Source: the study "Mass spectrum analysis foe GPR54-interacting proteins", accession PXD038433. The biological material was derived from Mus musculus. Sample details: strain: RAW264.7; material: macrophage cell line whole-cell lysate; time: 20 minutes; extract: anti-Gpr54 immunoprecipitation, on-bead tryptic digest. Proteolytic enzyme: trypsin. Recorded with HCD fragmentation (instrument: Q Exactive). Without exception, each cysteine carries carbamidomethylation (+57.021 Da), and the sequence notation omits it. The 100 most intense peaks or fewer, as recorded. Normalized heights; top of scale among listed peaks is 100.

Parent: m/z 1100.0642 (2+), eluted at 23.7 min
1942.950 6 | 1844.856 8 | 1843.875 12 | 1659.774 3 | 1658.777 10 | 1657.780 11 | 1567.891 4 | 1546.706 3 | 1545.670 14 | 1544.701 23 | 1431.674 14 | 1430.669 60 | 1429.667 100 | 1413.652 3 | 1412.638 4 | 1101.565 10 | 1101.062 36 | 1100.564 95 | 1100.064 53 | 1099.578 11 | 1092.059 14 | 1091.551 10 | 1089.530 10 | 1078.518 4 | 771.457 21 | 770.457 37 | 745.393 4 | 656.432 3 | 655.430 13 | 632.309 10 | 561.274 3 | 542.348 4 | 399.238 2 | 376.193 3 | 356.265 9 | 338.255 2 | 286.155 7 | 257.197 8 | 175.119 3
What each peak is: 175.119 = y1, 257.197 = b2, 286.155 = int VW, 338.255 = b3-H2O, 356.265 = b3, 376.193 = y3, 399.238 = int VWL, 542.348 = b4, 561.274 = y5, 632.309 = y6, 655.430 = b5, 656.432 = b5 isotope, 745.393 = y7, 770.457 = b6, 771.457 = b6 isotope, 1089.530 = y10, 1091.551 = prec-NH3 2+, 1092.059 = prec-NH3 2+ isotope, 1100.064 = prec 2+, 1100.564 = prec 2+ isotope, 1101.062 = prec 2+ 2nd isotope, 1101.565 = prec 2+ 3rd isotope, 1412.638 = y13-NH3, 1413.652 = y13-NH3 isotope, 1429.667 = y13, 1430.669 = y13 isotope, 1431.674 = y13 2nd isotope, 1544.701 = y14, 1657.780 = y15, 1658.777 = y15 isotope, 1659.774 = y15 2nd isotope, 1843.875 = y16, 1942.950 = y17
Best match: KKVWLDPNETNEIANANSR
Confidence: very strong, 99%
Bond coverage: 11 of 18 | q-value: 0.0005 | Protein's organism: Mus musculus | Measured neutral mass: 2198.114 Da